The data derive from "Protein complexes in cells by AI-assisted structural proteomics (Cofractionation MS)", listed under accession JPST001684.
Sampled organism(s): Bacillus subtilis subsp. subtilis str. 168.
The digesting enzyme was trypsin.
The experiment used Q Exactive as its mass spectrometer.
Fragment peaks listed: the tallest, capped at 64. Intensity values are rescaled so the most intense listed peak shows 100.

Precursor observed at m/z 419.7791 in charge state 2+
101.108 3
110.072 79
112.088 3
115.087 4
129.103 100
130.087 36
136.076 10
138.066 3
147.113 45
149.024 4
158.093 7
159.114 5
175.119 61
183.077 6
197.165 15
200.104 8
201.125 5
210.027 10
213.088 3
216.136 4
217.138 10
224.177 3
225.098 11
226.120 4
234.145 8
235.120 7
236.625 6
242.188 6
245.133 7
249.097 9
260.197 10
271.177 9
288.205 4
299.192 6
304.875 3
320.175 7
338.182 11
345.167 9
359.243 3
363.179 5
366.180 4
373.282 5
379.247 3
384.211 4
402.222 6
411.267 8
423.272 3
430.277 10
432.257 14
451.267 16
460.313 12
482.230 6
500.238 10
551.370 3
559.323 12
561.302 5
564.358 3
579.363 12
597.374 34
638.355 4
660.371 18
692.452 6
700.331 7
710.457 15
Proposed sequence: KIHSLLK
Confidence: secure, 99%
Chemical formula: C39H71N11O9; Mass error: +0.0 ppm; Matched intensity: 55%; Cleavages seen: 6 of 6; Organism: Bacillus subtilis; Neutral mass: 837.544 Da
Peak assignments:
a1	101.11
Imm-H	110.07
y1-H2O	129.10
y1-NH3	130.09
y1	147.11
b2-H2O	224.18
b2	242.19
y2	260.20
y5++	299.19
internal IHS-H2O	320.18
internal IHS	338.18
y3	373.28
b3	379.25
parent-NH3++	411.27
internal IHSL	451.27
y4	460.31
a5	551.37
b5	579.36
y5	597.37
b6	692.45
y6	710.46